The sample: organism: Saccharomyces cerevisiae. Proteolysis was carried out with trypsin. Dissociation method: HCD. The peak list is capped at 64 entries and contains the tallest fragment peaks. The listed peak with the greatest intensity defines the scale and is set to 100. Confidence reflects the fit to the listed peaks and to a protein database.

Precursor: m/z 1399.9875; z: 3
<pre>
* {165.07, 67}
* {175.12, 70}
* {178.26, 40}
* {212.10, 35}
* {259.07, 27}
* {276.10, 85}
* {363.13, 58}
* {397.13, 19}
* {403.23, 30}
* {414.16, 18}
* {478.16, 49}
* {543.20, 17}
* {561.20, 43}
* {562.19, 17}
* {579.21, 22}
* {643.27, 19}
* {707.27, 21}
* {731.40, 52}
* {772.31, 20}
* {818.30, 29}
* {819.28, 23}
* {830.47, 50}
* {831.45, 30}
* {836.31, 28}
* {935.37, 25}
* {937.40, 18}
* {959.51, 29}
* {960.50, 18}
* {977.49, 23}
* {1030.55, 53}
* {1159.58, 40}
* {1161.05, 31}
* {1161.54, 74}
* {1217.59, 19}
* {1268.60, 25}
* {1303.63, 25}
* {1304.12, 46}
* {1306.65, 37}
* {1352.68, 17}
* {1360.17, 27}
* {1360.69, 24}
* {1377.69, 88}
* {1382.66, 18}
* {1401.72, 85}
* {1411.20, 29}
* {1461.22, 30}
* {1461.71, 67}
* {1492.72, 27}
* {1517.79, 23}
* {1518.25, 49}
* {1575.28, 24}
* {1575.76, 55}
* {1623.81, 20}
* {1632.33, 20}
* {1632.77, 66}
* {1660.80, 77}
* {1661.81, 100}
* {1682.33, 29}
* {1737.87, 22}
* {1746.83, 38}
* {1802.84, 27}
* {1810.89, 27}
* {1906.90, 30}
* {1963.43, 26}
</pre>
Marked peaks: y1 +R at 175.12, y3 +LD at 403.23, y6 +TNI at 731.40, y7 +V at 830.47, y8 +E at 959.51, y9 +A at 1030.55, y10 +E at 1159.58, y11 +F at 1306.65, y12 +A at 1377.69, y13 +D at 1492.72, y15 +PA at 1660.80, y21^2 at 1161.05, y22^2 +L at 1217.59, y24^2 +AT at 1303.63, y25^2 +L at 1360.17, y27^2 +TT at 1461.22, y29^2 +DI at 1575.28, b2 +M[+15.9949]Q at 276.10, b3 +S at 363.13, b4 +D at 478.16, b5 +T at 579.21, b6 +Q at 707.27, b7 +E at 836.31, b8 +V at 935.37, y12-NH3 at 1360.69, b2-CH4SO at 212.10, b2-NH3 at 259.07, b4-CH4SO at 414.16, b5-H2O at 561.20, b5-NH3 at 562.19, b6-CH4SO at 643.27, b7-CH4SO at 772.31, b7-H2O at 818.30, b7-NH3 at 819.28, y15 13C at 1661.81
Rank 1: M[+15.9949]QSDTQEVNDITTLATLHYN[+0.9840]GSTPADAFEAEVTNILDR [65%]